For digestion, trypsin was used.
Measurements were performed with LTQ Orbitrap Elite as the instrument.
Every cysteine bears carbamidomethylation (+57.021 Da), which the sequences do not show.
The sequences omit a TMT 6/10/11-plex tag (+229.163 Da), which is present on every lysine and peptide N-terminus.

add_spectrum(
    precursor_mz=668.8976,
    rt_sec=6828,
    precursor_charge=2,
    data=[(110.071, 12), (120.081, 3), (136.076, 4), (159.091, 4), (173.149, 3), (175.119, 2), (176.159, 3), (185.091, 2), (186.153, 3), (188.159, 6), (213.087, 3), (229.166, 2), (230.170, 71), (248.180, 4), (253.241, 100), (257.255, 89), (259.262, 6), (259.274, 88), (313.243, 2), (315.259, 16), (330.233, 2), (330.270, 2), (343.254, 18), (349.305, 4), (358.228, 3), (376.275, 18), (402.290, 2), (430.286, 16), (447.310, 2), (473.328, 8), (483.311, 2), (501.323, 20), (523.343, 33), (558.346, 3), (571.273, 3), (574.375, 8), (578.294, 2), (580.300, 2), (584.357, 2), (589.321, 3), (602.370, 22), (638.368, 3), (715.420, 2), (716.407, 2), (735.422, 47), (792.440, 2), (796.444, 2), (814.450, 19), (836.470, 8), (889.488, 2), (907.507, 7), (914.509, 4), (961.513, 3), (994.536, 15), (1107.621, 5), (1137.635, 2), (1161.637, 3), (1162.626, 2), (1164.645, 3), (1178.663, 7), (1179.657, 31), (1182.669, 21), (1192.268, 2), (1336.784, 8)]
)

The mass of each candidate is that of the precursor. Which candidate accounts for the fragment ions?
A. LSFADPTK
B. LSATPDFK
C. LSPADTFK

Best fit: B
Series b and y, matched ions: 7 for A, 13 for B and 8 for C.

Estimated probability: 99%
Explained peaks: 120.081 (F immonium); 230.170 (whole tag); 315.259 (a(1)); 343.254 (b(1)); 376.275 (y(1)); 402.290 (a(2)); 430.286 (b(2)); 473.328 (a(3)); 483.311 (b(3)-H2O); 501.323 (b(3)); 523.343 (y(2)); 574.375 (a(4)); 584.357 (b(4)-H2O); 602.370 (b(4)); 638.368 (y(3)); 735.422 (y(4)); 796.444 (b(6)-H2O); 814.450 (b(6)); 836.470 (y(5)); 889.488 (y(6)-H2O); 907.507 (y(6)); 961.513 (b(7)); 994.536 (y(7)); 1336.784 (precursor)